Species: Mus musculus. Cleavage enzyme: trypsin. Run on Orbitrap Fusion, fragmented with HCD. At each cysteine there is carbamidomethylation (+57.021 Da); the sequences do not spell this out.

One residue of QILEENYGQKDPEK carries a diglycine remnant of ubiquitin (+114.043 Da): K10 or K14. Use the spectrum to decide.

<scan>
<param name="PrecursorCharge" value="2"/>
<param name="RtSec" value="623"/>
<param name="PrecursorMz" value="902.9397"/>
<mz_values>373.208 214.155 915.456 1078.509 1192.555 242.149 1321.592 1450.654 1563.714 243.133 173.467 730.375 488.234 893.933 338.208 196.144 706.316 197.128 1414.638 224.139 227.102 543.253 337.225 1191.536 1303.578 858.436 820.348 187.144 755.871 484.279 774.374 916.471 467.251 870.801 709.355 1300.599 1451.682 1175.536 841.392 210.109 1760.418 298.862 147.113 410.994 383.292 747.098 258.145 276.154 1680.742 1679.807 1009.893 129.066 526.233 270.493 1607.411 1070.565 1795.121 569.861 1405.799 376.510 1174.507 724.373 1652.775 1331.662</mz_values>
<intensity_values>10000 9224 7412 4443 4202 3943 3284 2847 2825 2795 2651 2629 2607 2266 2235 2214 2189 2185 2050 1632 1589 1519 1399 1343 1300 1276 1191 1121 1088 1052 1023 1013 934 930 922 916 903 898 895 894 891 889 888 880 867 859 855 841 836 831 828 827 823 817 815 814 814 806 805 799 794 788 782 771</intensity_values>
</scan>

The site is K10: QILEENYGQK[+114.0429]DPEK. The fragment evidence, y1 at 147.113, y3 at 373.208 and y4 at 488.234, agrees with K10 but not with K14.

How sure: firm, 99%
Ion assignments:
147.11	y1
276.15	y2
373.21	y3
488.23	y4
730.38	y5
858.44	y6
915.46	y7
1078.51	y8
1192.56	y9
1321.59	y10
1450.65	y11
1563.71	y12
242.15	b2
484.28	b4
258.15	y2-H2O
841.39	y6-NH3
1175.54	y9-NH3
1303.58	y10-H2O
224.14	b2-H2O
337.23	b3-H2O
338.21	b3-NH3
467.25	b4-NH3
709.36	b6-H2O
1300.60	b10-NH3
1414.64	b11-H2O
214.16	a2
893.93	precursor-H2O(2+)
227.10	internal PE
243.13	internal LE
543.25	internal GQK[+114.0429]D